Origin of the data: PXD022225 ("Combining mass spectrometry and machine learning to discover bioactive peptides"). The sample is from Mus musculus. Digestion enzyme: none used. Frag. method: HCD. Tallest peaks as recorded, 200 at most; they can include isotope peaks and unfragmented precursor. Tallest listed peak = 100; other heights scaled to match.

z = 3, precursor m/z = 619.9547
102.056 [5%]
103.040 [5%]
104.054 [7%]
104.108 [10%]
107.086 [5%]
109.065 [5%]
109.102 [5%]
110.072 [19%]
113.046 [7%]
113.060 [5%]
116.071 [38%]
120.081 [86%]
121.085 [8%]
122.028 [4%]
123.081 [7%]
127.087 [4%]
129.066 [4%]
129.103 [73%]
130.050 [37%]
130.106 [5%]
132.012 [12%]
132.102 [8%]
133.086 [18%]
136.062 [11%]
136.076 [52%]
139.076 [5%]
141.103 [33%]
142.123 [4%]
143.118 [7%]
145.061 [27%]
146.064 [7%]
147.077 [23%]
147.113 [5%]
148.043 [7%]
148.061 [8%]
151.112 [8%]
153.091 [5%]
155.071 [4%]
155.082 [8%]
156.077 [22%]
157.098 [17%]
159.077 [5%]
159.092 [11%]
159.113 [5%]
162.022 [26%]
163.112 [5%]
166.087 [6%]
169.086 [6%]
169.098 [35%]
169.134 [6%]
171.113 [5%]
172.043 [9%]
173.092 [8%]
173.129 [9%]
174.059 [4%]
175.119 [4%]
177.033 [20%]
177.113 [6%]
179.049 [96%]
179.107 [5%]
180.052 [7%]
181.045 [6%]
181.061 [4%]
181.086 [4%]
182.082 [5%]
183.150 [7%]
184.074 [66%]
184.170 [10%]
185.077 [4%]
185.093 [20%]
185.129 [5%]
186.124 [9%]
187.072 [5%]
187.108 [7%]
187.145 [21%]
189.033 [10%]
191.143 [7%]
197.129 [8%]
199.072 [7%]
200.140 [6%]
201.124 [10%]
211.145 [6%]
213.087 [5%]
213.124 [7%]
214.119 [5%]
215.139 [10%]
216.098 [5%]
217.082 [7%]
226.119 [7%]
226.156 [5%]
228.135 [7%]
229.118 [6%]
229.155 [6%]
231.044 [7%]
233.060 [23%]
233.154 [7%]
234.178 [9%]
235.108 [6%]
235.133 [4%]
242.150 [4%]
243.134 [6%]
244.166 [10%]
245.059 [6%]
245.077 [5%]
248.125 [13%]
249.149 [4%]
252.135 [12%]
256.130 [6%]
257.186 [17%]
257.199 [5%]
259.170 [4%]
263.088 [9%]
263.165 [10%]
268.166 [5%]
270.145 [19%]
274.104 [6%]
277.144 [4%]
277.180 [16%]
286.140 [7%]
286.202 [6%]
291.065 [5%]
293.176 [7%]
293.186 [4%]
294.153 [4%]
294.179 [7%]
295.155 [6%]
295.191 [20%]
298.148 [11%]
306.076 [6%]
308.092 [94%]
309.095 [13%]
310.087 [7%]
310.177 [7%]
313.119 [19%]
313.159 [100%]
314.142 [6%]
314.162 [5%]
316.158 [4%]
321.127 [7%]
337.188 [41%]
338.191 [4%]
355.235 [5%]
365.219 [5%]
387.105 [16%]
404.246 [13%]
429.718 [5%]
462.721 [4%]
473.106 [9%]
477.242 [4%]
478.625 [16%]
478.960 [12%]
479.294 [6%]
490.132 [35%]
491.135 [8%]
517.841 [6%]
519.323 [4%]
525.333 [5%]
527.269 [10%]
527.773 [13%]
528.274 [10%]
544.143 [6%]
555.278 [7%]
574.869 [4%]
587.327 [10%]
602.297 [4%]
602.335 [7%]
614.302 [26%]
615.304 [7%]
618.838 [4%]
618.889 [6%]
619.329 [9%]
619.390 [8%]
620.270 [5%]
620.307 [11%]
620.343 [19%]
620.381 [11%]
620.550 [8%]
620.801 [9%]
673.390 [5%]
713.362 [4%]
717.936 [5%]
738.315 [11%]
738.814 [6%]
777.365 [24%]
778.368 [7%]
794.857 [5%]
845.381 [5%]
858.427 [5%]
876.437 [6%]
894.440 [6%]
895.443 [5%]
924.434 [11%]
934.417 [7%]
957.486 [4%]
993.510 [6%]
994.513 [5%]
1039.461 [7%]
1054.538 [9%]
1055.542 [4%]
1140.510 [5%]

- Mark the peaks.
  120.081 is F immonium | 136.076 is Y immonium | 169.098 is b2+ | 141.103 is a2+ | 614.302 is y5+ | 777.365 is y6+ | 156.077 is y1+ | 110.072 is H immonium | 270.145 is b3+ | 252.135 is b3-H2O+ | 924.434 is y7+ | 738.315 is y12++ | 527.269 is y4+ | 121.085 is F immonium 13C | 615.304 is y5+ 13C | 778.368 is y6+ 13C | 1039.461 is y8+ | 934.417 is b9+ | 555.278 is b6+ | 286.140 is int IGD | 738.814 is y12++ 13C | 794.857 is y13++ | 1140.510 is y9+ | 845.381 is y14++ | 365.219 is b4-H2O+ | 462.721 is y7++ | 242.150 is a3+

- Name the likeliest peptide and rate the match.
  PATIGDYTDFYSSRQH
Conf.: 0.99

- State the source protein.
  Fumarylacetoacetase (Fah, P35505), residues 118 to 133.

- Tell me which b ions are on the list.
  b2, b3, b6 and b9.

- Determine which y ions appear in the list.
  y1, y4, y5, y6, y7, y8, y9, y12, y13 and y14.

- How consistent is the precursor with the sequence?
  The calculated m/z comes out at 619.9516, for an error of +5.0 ppm.